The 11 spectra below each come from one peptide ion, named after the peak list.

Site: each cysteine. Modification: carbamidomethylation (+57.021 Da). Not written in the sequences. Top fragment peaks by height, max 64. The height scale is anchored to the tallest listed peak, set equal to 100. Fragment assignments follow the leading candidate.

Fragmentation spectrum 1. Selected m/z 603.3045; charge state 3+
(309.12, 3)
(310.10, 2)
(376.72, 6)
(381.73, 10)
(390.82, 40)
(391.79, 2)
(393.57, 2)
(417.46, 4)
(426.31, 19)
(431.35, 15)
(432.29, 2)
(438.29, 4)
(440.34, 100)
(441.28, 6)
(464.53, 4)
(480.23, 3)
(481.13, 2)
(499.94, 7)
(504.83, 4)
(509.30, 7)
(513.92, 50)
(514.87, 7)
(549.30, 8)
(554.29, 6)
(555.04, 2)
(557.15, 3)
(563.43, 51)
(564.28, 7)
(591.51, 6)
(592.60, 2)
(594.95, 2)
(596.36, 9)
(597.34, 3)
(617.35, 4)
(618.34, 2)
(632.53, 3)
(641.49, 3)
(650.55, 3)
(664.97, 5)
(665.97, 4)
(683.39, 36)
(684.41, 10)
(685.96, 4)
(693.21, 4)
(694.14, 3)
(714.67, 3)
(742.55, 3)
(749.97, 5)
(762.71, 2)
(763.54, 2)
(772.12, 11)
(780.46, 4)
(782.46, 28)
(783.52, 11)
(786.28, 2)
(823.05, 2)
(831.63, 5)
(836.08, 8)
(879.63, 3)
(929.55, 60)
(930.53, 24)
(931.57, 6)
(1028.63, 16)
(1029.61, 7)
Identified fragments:
381.73  b6-H2O++
390.82  b6++
431.35  b7-H2O++
438.29  y4
440.34  b7++
480.23  b4
509.30  y5
513.92  b8++
563.43  b9++
596.36  y6
597.34  y6 M+1
617.35  b5
650.55  b11++
664.97  y12++
683.39  y7
684.41  y7 M+1
685.96  b12++
749.97  b14++
772.12  y14++
780.46  b6
782.46  y8
783.52  y8 M+1
831.63  b15++
836.08  y15++
879.63  b7
929.55  y9
930.53  y9 M+1
1028.63  y10
1029.61  y10 M+1
Possible peptides:
1) HKVDHYVFVSSAGAYK [very high]
Modifications: none
Explained intensity: 79%
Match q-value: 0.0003
Measured neutral mass: 1806.892 Da
Order not fixed by the main ion series: V3-D4, G13-A14

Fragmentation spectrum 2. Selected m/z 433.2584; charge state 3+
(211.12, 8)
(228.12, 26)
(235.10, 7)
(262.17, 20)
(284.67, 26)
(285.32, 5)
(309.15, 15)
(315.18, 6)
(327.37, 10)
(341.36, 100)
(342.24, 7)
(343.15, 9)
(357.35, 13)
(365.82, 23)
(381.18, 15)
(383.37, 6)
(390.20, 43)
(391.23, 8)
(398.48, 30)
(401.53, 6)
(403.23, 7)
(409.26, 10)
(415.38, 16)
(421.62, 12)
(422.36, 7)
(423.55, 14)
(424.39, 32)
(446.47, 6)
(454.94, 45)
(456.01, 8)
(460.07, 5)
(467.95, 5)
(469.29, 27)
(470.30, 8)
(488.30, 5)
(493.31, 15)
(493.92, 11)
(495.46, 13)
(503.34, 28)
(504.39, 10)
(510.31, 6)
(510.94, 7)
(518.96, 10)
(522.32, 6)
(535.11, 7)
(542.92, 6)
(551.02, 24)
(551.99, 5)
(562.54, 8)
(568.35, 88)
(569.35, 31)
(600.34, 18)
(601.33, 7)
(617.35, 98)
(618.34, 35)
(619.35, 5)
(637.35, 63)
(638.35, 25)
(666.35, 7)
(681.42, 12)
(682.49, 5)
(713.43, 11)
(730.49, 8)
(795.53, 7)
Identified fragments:
211.12  b2-NH3
228.12  b2
262.17  y2
284.67  b5++
309.15  y5++
341.36  b6++
365.82  y6++
390.20  y3
391.23  y3 M+1
398.48  b7++
415.38  y7++
454.94  b8++
469.29  b4
503.34  y4
504.39  y4 M+1
518.96  b9++
568.35  b5
569.35  b5 M+1
600.34  y5-NH3
601.33  y5-NH3 M+1
617.35  y5
618.34  y5 M+1
681.42  b6
682.49  b6 M+1
713.43  y6-NH3
730.49  y6
795.53  b7
Possible peptides:
1) RALQVLNLQSR [very high]
Modifications: none
Explained intensity: 65%
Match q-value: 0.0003
Protein: Glyoxal or galactose oxidase (CHLRE_16g657250v5, A0A2K3CTA9)
Organism: Chlamydomonas reinhardtii
Measured neutral mass: 1296.753 Da
Order not fixed by the main ion series: R1-A2, L3-Q4, S10-R11

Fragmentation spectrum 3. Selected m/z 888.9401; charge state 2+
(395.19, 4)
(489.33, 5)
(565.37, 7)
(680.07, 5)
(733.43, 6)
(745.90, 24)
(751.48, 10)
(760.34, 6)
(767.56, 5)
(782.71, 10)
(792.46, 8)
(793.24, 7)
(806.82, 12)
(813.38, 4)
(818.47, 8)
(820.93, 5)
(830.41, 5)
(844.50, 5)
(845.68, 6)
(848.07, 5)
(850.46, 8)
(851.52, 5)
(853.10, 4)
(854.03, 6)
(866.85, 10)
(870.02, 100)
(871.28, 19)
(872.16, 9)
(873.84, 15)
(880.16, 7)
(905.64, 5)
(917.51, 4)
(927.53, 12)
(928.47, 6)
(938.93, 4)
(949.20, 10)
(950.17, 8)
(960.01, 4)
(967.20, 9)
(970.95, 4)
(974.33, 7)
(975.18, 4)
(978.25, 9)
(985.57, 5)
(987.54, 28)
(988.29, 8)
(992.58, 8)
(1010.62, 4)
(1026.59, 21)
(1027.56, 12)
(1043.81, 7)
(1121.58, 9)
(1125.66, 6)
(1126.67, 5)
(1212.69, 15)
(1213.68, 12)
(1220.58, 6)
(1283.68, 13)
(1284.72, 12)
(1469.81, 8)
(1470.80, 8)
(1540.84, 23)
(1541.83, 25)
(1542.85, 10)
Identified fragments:
395.19  y3
565.37  b5
733.43  b7-H2O
751.48  b7
767.56  y7
850.46  b8
851.52  b8 M+1
880.16  precursor-H2O++
927.53  y8
928.47  y8 M+1
992.58  b9-H2O
1010.62  b9
1026.59  y9
1027.56  y9 M+1
1125.66  y10
1212.69  y11
1213.68  y11 M+1
1283.68  y12
1284.72  y12 M+1
1469.81  y13
1470.80  y13 M+1
1540.84  y14
1541.83  y14 M+1
Possible peptides:
1) HVAWASVVCTSAIYGR [very high]
Modifications: only the fixed ones
Explained intensity: 36%
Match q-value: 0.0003
Protein: GTPase Der (CHLRE_16g658450v5, A0A2K3CTD6)
Organism: Chlamydomonas reinhardtii
Measured neutral mass: 1775.866 Da
Order not fixed by the main ion series: H1-V2, T10-I13, Y14-R16

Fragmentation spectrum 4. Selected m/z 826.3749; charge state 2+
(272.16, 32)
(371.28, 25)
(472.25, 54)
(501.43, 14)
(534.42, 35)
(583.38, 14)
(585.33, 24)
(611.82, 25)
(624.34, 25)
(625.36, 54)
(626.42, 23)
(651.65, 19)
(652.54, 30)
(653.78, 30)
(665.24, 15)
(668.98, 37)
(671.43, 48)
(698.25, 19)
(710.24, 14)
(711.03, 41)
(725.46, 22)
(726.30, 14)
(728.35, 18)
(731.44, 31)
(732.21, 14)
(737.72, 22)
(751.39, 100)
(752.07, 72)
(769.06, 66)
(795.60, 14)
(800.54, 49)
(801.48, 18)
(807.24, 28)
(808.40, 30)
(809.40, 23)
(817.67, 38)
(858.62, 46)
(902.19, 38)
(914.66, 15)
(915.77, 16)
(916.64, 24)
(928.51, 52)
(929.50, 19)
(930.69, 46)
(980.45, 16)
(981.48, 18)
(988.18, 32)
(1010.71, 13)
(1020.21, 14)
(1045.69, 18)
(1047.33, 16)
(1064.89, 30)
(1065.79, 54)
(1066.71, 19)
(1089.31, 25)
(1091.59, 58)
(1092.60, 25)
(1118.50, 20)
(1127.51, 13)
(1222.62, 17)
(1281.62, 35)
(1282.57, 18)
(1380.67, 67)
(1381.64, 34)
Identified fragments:
272.16  y2
371.28  y3
534.42  y4
611.82  y9++
668.98  y10++
671.43  y5
725.46  y11++
769.06  y12++
800.54  y6
801.48  y6 M+1
817.67  precursor-H2O++
928.51  y7
929.50  y7 M+1
981.48  b8
1091.59  y8
1092.60  y8 M+1
1118.50  b9
1222.62  y9
1281.62  b10
1282.57  b10 M+1
1380.67  b11
1381.64  b11 M+1
Possible peptides:
1) DSLNMYQEHYVPR [very high]
Modifications: none
Explained intensity: 39%
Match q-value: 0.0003
Protein: Soluble inorganic pyrophosphatase 2 (ppa2, Q949J1)
Organism: Chlamydomonas reinhardtii
Measured neutral mass: 1650.735 Da
Order not fixed by the main ion series: P12-R13

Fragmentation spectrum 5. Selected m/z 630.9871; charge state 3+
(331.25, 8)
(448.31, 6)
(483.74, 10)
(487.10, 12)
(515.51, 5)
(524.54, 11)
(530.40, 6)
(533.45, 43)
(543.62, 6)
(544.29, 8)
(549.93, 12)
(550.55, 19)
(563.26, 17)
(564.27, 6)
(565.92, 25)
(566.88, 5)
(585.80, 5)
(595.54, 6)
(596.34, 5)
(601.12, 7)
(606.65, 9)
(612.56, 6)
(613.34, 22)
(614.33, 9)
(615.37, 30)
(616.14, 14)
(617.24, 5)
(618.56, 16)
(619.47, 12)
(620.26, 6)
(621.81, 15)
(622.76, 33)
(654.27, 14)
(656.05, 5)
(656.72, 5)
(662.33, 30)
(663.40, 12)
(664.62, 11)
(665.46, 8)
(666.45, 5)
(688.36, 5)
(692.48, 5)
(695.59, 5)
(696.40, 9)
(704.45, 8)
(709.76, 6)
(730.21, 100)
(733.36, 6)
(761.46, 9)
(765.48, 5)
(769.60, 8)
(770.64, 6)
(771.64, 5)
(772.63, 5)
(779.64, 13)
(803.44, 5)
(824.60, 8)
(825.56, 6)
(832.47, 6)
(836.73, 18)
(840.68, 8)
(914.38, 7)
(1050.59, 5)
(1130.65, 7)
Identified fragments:
448.31  y3
530.40  b10++
563.26  y4
564.27  y4 M+1
565.92  b11++
615.37  b12++
662.33  y5
663.40  y5 M+1
761.46  y6
832.47  y7
1130.65  b11
Possible peptides:
1) LVVQSTSDTQAVVDICR [high]
Modifications: only the fixed ones
Explained intensity: 20%
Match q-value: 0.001
Measured neutral mass: 1889.939 Da
Order not fixed by the main ion series: L1-Q10, I15-R17

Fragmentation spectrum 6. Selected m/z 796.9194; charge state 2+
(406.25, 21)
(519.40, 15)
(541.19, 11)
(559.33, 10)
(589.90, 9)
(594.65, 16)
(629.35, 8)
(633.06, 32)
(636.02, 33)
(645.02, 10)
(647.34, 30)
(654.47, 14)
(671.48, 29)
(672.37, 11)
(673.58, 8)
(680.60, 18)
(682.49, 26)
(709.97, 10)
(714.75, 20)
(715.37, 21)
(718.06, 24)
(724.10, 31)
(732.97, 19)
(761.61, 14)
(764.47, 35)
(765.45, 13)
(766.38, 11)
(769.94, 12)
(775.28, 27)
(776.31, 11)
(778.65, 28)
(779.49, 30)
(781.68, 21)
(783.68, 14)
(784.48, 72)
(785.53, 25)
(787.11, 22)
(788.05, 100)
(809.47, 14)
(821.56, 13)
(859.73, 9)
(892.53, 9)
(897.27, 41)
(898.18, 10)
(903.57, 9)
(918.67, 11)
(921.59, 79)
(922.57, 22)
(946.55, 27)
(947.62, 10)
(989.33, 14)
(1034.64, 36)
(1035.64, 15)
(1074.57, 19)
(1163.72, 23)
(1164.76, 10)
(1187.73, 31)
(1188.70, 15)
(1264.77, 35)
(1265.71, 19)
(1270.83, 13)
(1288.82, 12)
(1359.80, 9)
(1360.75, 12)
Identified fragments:
406.25  y4
519.40  y5
559.33  b6
633.06  y11++
647.34  y6
654.47  b7-H2O
680.60  b13++
682.49  y12++
718.06  y13++
724.10  b14++
761.61  y14++
784.48  y7
785.53  y7 M+1
788.05  precursor-H2O++
809.47  b8
903.57  y8-H2O
921.59  y8
922.57  y8 M+1
946.55  b9
947.62  b9 M+1
1034.64  y9
1035.64  y9 M+1
1074.57  b10
1163.72  y10
1164.76  y10 M+1
1187.73  b11
1188.70  b11 M+1
1264.77  y11
1265.71  y11 M+1
1270.83  b12-H2O
1288.82  b12
1359.80  b13
Possible peptides:
1) ASAVTELHHQLTASK [very high]
Modifications: none
Explained intensity: 60%
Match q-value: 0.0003
Protein: Fe-assimilating protein 1 (h43, Q9LD42)
Organism: Chlamydomonas reinhardtii
Measured neutral mass: 1591.824 Da
Order not fixed by the main ion series: none

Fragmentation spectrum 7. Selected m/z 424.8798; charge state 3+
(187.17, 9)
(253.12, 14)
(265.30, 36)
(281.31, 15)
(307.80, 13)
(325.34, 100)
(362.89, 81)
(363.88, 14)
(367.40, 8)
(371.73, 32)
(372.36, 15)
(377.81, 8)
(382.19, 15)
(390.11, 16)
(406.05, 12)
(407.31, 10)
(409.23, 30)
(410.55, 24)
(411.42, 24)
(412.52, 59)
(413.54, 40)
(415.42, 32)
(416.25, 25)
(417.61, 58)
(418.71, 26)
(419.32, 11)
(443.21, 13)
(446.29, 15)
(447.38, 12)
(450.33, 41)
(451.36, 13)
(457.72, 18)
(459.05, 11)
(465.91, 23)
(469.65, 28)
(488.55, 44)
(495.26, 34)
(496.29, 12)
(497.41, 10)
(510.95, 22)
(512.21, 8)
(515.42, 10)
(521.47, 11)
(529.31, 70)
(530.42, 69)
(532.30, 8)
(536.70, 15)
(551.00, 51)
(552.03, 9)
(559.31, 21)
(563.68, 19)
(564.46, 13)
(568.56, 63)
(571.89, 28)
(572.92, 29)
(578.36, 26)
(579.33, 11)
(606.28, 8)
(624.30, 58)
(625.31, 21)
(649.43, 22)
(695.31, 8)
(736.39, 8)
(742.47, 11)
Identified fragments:
253.12  b2
325.34  y5++
382.19  b3
412.52  b7++
446.29  y7++
450.33  y3
451.36  y3 M+1
495.26  b4
496.29  b4 M+1
510.95  y8++
568.56  y9++
578.36  y4
579.33  y4 M+1
624.30  b5
625.31  b5 M+1
649.43  y5
695.31  b6
Possible peptides:
1) HDELEAQFRK [very high]
Modifications: none
Explained intensity: 33%
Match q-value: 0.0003
Protein: Uncharacterized protein (CHLRE_09g416350v5, A8J513)
Organism: Chlamydomonas reinhardtii
Measured neutral mass: 1271.618 Da
Order not fixed by the main ion series: F8-K10

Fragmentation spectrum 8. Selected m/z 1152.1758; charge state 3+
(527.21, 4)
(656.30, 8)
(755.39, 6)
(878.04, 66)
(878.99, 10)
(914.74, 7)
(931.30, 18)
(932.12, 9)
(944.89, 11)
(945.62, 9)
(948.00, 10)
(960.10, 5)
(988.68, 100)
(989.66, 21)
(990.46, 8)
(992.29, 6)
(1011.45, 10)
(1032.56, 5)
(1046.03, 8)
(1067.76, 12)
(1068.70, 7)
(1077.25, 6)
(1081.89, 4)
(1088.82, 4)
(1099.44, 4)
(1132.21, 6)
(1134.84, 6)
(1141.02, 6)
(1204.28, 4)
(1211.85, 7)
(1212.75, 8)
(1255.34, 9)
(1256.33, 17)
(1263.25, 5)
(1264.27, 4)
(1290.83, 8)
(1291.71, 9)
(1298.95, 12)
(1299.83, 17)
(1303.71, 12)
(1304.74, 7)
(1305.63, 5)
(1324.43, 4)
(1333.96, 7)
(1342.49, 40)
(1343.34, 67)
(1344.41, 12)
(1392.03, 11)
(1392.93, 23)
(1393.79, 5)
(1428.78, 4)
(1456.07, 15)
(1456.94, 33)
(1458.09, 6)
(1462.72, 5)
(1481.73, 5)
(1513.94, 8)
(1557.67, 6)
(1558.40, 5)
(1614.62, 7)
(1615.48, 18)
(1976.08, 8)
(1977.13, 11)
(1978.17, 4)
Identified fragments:
527.21  b5-H2O
656.30  b7-NH3
755.39  b8-NH3
931.30  y20++
1032.56  y12
1067.76  b22-H2O++
1255.34  y27++
1298.95  y28++
1303.71  y15
1304.74  y15 M+1
1342.49  y29++
1392.03  y30++
1456.07  y32++
Possible peptides:
1) QVDSDGAVSSSCTADGGPPLHLPSSGGGGGGTGEEVR [high]
Modifications: only the fixed ones
Explained intensity: 20%
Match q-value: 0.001
Protein: RNase III domain-containing protein (CHLRE_11g482841v5, A0A2K3D8V4)
Organism: Chlamydomonas reinhardtii
Measured neutral mass: 3453.506 Da
Order not fixed by the main ion series: Q1-D5, G6-A7, S11-G17, P18-L22, P23-S25, G26-R37

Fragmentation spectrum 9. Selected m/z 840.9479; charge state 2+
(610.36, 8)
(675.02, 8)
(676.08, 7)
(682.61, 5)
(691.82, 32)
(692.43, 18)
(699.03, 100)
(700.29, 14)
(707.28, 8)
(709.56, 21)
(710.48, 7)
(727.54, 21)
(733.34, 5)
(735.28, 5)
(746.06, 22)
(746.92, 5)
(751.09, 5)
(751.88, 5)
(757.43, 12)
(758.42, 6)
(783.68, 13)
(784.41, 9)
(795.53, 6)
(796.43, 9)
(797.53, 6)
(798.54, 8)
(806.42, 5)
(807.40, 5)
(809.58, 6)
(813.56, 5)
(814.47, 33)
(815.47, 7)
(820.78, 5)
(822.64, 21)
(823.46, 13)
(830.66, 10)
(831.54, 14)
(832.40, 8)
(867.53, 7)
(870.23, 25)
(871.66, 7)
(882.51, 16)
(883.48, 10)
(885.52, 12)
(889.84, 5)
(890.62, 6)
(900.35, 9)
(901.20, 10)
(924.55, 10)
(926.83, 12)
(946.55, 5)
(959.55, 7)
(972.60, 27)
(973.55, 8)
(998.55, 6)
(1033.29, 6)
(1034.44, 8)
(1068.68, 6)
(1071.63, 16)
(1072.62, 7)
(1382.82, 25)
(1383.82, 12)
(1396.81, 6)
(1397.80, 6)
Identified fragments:
610.36  b7
691.82  y14++
709.56  b8
710.48  b8 M+1
727.54  y15++
757.43  y7
758.42  y7 M+1
796.43  b9
814.47  y8
815.47  y8 M+1
885.52  y9
924.55  b11
972.60  y10
973.55  y10 M+1
1071.63  y11
1072.62  y11 M+1
1382.82  y14
1383.82  y14 M+1
Possible peptides:
1) GAVAPDVVSAGGPDSLLR [high]
Modifications: none
Explained intensity: 36%
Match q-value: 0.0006
Protein: Uncharacterized protein (CHLRE_12g551350v5, A0A2K3D657)
Organism: Chlamydomonas reinhardtii
Measured neutral mass: 1679.881 Da
Order not fixed by the main ion series: G1-V3, P5-V7, G12-R18

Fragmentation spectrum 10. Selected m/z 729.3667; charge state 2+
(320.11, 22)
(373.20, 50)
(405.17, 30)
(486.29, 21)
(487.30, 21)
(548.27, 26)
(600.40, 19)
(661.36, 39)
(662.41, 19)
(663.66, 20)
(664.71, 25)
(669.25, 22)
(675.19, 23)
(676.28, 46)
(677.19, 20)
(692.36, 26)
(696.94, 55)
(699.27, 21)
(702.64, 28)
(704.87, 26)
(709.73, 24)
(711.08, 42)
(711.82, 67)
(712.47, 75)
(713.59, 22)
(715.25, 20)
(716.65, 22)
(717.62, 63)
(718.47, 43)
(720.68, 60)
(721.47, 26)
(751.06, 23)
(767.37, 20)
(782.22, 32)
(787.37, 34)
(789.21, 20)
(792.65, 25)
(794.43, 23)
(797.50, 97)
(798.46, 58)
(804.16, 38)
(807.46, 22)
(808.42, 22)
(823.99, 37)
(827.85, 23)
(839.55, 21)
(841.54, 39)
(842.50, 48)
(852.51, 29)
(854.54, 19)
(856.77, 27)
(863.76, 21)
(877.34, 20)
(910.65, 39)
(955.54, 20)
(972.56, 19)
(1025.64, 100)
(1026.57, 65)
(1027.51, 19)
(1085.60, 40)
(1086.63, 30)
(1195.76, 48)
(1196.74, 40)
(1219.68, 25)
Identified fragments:
320.11  b3
373.20  y3
405.17  a4
486.29  y4
548.27  b5
661.36  b6
662.41  b6 M+1
720.68  precursor-H2O++
797.50  y7
798.46  y7 M+1
910.65  y8
972.56  b9
1025.64  y9
1026.57  y9 M+1
1085.60  b10
1086.63  b10 M+1
1195.76  y11
1196.74  y11 M+1
Possible peptides:
1) MMGIDLPDVLPEK [very high]
Modifications: none
Explained intensity: 37%
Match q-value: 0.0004
Protein: histone deacetylase (CHLRE_09g387393v5, A0A2K3DDU4)
Organism: Chlamydomonas reinhardtii
Measured neutral mass: 1456.719 Da
Order not fixed by the main ion series: P7-V9, P11-K13

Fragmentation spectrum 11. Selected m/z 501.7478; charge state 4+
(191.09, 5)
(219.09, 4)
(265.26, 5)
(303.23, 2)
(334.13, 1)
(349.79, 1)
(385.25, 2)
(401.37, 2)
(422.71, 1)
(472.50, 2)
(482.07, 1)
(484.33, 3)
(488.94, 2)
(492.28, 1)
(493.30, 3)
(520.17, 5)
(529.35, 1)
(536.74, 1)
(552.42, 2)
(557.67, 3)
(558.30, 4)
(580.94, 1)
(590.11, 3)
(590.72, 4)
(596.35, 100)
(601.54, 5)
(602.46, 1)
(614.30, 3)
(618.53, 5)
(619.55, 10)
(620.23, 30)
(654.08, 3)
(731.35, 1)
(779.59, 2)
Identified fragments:
191.09  a2
219.09  b2
265.26  y4++
303.23  y2
385.25  b7++
472.50  y8++
596.35  y15+++
618.53  y10++
619.55  y16+++
654.08  y11++
Possible peptides:
1) FADINHAYEVLSDPEKR [very high]
Modifications: none
Explained intensity: 62%
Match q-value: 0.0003
Protein: Uncharacterized protein (CHLRE_07g320150v5, A8I6Y0)
Organism: Chlamydomonas reinhardtii
Measured neutral mass: 2002.962 Da
Order not fixed by the main ion series: D3-H6, Y8-E9, V10-D13, P14-E15, K16-R17

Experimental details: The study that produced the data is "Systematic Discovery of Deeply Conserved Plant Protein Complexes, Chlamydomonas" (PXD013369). Material from Chlamydomonas reinhardtii was analysed. Digestion of the proteins employed trypsin. Fragment m/z values are accurate only to about 0.5.